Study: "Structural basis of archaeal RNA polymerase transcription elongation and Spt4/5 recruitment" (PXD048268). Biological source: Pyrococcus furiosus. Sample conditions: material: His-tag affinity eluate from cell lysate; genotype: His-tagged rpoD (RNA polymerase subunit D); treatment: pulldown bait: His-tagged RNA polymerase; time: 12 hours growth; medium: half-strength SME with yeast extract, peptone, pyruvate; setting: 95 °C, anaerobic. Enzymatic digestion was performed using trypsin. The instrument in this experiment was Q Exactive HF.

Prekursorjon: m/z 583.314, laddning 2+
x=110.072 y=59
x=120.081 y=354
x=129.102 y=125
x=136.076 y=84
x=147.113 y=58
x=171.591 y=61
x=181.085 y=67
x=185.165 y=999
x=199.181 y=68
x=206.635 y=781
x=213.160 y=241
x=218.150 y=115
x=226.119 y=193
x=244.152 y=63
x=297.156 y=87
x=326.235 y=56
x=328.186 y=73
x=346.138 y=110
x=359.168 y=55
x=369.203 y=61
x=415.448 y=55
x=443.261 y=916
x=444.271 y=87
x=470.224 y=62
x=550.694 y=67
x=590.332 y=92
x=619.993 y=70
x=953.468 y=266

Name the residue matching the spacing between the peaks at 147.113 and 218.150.
Here the gap is 71.037, a match for alanine (A) with its residue mass of 71.037.

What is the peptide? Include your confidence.
VIDTFFPQAK
Probability correct: 99%

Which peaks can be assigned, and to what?
120.08 (imm F); 129.10 (y1-H2O); 147.11 (y1); 185.17 (a2); 213.16 (b2); 218.15 (y2); 226.12 (int(PQ)); 297.16 (int(PQA)); 328.19 (b3); 369.20 (y6++); 443.26 (y4); 590.33 (y5); 953.47 (y8)

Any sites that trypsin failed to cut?
There are none.

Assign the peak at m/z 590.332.
The peak at m/z 590.332 is assigned to y5, which represents the last 5 residues (FPQAK), charge 1+.